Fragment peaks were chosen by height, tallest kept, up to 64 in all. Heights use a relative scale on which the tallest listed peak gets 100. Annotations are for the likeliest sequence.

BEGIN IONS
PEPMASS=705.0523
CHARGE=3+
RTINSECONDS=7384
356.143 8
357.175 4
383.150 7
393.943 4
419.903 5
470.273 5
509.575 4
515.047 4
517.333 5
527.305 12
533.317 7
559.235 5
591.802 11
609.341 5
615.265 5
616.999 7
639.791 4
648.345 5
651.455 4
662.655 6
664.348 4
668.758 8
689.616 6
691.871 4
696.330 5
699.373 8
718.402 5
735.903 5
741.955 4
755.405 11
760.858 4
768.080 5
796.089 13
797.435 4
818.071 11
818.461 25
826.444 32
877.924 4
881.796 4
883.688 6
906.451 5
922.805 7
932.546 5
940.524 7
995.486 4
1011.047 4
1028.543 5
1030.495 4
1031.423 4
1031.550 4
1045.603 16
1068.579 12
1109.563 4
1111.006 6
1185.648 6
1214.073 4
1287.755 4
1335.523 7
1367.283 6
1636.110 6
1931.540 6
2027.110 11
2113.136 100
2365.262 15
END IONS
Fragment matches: 517.333 y4 | 818.461 y7 +TAE | 1045.603 y9 +NL | 755.405 b7 | 826.444 b8 +A | 470.273 b9 2+ +L | 1068.579 b10 +E | 591.802 b11 2+ +N | 648.345 b12 2+ +L | 1028.543 y9-NH3 | 699.373 p-NH3 3+ | 357.175 int(LEN)
Call: ARDAILDALENLTAEELKK
Posterior probability: 90%
Chemical formula: C91H157N25O32; Calculated monoisotopic mass: 2112.1426 Da; Precursor mass error: -3.6 ppm; Bond coverage: 7 of 18; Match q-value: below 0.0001; Protein: Apoptosis-associated speck-like protein containing a CARD (PYCARD, Q9ULZ3); Location: 4-22; Species: Homo sapiens; Order taken from the database: A1-D7, T13-E15, E16-K19

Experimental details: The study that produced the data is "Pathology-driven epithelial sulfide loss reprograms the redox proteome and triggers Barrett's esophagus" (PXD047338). The sample was taken from Homo sapiens. The digest was prepared with trypsin. The instrument was timsTOF Pro 2.